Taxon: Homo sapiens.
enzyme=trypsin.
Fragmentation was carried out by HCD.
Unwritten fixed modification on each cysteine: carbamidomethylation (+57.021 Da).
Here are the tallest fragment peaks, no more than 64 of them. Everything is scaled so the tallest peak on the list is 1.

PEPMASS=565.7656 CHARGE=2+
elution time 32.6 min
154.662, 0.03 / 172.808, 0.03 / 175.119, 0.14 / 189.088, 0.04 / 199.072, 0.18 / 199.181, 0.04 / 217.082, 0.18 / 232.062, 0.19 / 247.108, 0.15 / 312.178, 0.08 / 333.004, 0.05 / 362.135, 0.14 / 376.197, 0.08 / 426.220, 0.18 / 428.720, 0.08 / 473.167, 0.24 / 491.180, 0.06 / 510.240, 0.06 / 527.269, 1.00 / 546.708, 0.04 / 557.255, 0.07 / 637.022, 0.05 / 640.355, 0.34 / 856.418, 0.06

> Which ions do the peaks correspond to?
y(1) +R 175.119
y(2) +H 312.178
y(3) +N 426.220
y(4) +T 527.269
y(5) +I 640.355
y(7) +SE 856.418
y(7)++ 428.720
y(8)++ +Y 510.240
b(3) +(pyro)-QYS 362.135
b(4) +E 491.180
y(6)-H2O++ 376.197
b(4)-H2O 473.167
a(2) 247.108
precursor-NH3++ 557.255
int SE-CO 189.088
int SE-H2O 199.072
int SE 217.082

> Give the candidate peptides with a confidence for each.
(pyro)-QYSEITNHR, 99%

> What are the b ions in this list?
b3 and b4.

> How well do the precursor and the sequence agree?
m/z calculated: 565.7649. Resulting error: +1.2 ppm.

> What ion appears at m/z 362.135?
Ion: b(3). m/z: 362.135. Corresponds to the first 3 residues (QYS), charge 1+.

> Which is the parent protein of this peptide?
Coiled-coil domain-containing protein 172 (CCDC172, P0C7W6), residues 79 to 87.